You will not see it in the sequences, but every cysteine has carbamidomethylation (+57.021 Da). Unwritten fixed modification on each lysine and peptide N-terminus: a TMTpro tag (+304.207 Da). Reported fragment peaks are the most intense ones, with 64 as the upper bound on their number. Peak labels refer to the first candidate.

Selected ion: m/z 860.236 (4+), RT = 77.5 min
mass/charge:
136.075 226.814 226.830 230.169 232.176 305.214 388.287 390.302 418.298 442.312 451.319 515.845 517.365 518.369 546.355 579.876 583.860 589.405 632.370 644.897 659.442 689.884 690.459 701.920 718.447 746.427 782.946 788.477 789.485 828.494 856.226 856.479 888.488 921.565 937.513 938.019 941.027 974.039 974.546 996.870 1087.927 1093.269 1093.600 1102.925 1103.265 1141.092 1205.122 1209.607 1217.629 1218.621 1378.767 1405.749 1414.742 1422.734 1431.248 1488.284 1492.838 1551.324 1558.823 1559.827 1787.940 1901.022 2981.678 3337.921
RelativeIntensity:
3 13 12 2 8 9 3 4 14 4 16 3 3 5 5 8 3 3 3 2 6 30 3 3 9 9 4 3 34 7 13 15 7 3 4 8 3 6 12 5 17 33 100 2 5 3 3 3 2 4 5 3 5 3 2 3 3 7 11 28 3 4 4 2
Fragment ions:
- b9^2+, 689.884
- y1, 451.319
- b1, 418.298
- y11^2+ isotope, 974.546
- intact tag, 305.214
- b10^2+, 746.427
- y4^2+, 579.876
- b14^2+ isotope, 938.019
- y11^2+, 974.039
- b3, 659.442
- b9, 1378.767
- b2, 546.355
- a1, 390.302
- y7^2+, 782.946
- b14^2+, 937.513
- y2^2+, 442.312
- y3^2+, 515.845
- imm(Y), 136.075
- b5, 921.565
- b8^2+, 632.370
Rank 1: IQLYVARDDLPEGVYNEQFKK (confidence 99%)
Modified residues: only the fixed ones
Formula: C139[13C]21H252N32[15N]6O44
Calculated mass: 3436.9176 Da
Share of listed intensity explained: 28%
Bond coverage: 12 of 20
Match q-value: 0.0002
Neutral mass: 3436.915 Da
Residues the ladder does not order: Y4-V5, A6-D8, P11-V14, Y15-E17

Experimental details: The digesting enzyme was trypsin. MS/MS acquired on Orbitrap Fusion Lumos.